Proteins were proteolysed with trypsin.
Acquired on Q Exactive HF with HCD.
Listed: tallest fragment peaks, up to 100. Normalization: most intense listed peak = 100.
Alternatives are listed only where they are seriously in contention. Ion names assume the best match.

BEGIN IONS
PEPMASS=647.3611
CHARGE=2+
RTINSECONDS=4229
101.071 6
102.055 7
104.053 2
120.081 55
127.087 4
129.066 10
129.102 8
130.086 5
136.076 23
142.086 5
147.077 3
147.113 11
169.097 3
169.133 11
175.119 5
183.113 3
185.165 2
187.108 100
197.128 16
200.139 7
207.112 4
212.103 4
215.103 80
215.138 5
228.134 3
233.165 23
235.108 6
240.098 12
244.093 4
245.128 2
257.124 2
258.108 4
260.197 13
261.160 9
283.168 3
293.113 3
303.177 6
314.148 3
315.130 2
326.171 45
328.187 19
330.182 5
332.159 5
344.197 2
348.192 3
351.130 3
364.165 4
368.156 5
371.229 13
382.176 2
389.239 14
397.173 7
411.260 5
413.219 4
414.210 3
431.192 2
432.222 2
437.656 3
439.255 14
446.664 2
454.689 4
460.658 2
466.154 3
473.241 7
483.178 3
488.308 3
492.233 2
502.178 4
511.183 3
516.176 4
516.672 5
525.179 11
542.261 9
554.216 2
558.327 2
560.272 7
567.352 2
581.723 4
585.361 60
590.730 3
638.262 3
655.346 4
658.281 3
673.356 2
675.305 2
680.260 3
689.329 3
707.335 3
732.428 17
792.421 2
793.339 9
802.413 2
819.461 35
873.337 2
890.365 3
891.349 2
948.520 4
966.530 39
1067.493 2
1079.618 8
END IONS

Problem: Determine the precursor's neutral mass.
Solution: 1292.708 Da, from (m/z − 1.00728) × 2.

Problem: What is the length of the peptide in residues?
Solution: It has 11 residues.

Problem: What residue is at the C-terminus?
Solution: That is lysine (K).

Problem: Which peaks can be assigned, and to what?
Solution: 147.113 (y1) | 260.197 (y2) | 389.239 (y3) | 488.308 (y4) | 585.361 (y5) | 732.428 (y6) | 819.461 (y7) | 966.530 (y8) | 1079.618 (y9) | 215.103 (b2) | 328.187 (b3) | 129.102 (y1-H2O) | 130.086 (y1-NH3) | 371.229 (y3-H2O) | 567.352 (y5-H2O) | 948.520 (y8-H2O) | 187.108 (a2) | 169.133 (internal-PV-CO) | 197.128 (internal-PV) | 207.112 (internal-FS-CO) | 233.165 (internal-IF-CO) | 235.108 (internal-FS) | 245.128 (internal-FP) | 261.160 (internal-IF) | 314.148 (internal-SFP-H2O) | 326.171 (internal-PVE) | 330.182 (internal-IFS-H2O) | 332.159 (internal-SFP) | 344.197 (internal-FPV) | 348.192 (internal-IFS) | 364.165 (internal-FSF-H2O) | 382.176 (internal-FSF) | 439.255 (internal-PVEI) | 473.241 (internal-FPVE) | 102.055 (imm. E) | 120.081 (imm. F)

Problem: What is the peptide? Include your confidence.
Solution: {"DVIFSFPVEIK": "99%"}

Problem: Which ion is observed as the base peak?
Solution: At m/z 187.108 the ion is a2, which denotes the first 2 residues (DV), charge 1+, minus CO.

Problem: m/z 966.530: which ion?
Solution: The ion y8 gives the peak at m/z 966.530; it corresponds to the last 8 residues (FSFPVEIK), charge 1+.

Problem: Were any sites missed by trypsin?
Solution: Missed cleavages: none.